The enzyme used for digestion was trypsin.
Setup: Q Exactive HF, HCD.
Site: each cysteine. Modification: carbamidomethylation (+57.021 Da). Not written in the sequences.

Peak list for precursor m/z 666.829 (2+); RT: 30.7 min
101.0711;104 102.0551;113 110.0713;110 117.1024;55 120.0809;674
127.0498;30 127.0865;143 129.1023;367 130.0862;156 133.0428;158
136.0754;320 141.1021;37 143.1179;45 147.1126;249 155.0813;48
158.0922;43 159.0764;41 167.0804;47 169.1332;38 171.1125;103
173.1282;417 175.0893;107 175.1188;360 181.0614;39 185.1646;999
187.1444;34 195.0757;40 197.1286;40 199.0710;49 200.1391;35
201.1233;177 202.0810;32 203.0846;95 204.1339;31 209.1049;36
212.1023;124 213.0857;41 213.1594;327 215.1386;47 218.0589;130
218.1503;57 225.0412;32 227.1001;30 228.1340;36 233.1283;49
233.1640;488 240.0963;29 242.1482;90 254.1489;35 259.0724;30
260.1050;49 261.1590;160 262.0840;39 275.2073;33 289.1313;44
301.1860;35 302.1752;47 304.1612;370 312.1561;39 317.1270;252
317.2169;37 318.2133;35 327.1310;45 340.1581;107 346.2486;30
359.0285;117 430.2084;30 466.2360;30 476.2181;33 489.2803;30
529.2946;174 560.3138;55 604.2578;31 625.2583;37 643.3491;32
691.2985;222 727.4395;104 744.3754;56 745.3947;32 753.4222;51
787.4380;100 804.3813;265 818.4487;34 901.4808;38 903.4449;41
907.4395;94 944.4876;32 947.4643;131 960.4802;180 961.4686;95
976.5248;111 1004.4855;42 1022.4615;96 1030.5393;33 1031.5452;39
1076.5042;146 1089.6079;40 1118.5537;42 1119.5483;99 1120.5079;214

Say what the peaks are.
y1 (175.1188); y2 (304.1612); y5 (604.2578); y6 (691.2985); y7 (804.3813); y8 (903.4449); y9 (960.4802); y10 (1120.5079); b2 (213.1594); b4 (430.2084); y1-17 (158.0922); a2 (185.1646); internal VCG (317.1270); imm. E (102.0551); imm. C(cam) (133.0428)

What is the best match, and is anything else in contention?
IVCGVLSNADER
Match probability: 0.99
Alternatives: none found

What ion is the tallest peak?
The peak at m/z 185.1646 is assigned to a2, which represents the first 2 residues (IV), charge 1+, minus CO.